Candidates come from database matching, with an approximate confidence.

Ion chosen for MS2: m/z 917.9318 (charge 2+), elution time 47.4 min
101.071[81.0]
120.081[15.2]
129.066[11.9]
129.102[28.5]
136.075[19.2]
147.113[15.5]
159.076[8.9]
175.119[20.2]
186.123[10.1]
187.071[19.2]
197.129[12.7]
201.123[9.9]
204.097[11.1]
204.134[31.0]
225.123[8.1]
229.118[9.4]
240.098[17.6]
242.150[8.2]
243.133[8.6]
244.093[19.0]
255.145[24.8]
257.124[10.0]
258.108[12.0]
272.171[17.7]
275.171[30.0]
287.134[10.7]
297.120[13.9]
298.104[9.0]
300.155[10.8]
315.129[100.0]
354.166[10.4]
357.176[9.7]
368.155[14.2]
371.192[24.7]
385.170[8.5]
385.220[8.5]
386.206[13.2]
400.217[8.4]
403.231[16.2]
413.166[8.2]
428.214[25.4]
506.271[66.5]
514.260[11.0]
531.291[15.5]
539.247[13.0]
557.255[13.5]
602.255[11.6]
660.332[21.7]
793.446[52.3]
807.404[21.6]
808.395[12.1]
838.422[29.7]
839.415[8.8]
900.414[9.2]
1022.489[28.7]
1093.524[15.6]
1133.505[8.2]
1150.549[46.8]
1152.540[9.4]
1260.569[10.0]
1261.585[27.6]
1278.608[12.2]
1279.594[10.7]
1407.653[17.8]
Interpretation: ADQLEQGASQFEQQAGK
Estimated confidence: 0.99
Modifications: none
Elemental formula: C76H119N23O30
Calculated mass: 1833.8493 Da
Error: -0.1 ppm
Intensity explained: 68%
Bond coverage: 15 of 16
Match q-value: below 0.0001
Protein match: Synaptobrevin (Syb, P18489)
Protein positions: 83-99
Matched peaks: 101.071 immonium Q; 120.081 immonium F; 129.066 internal GA; 129.102 y1-18; 147.113 y1; 159.076 a2; 186.123 y2-18; 187.071 b2; 204.134 y2; 225.123 internal LE-18; 240.098 internal EQ-18; 242.150 internal QL; 243.133 internal LE; 244.093 internal DQ; 257.124 internal QQ; 258.108 internal EQ; 275.171 y3; 287.134 a3; 297.120 b3-18; 298.104 b3-17; 315.129 b3; 357.176 internal DQL; 371.192 internal QLE; 385.220 y4-18; 386.206 y4-17; 400.217 a4; 403.231 y4; 428.214 b4; 514.260 y5-17; 531.291 y5; 539.247 b5-18; 557.255 b5; 660.332 y6; 807.404 y7; 900.414 b9; 1022.489 y9; 1093.524 y10; 1150.549 y11; 1261.585 y12-17; 1278.608 y12; 1407.653 y13

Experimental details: Material from Drosophila melanogaster was analysed. Protease: trypsin. Precursors were fragmented using HCD; instrument: Q Exactive.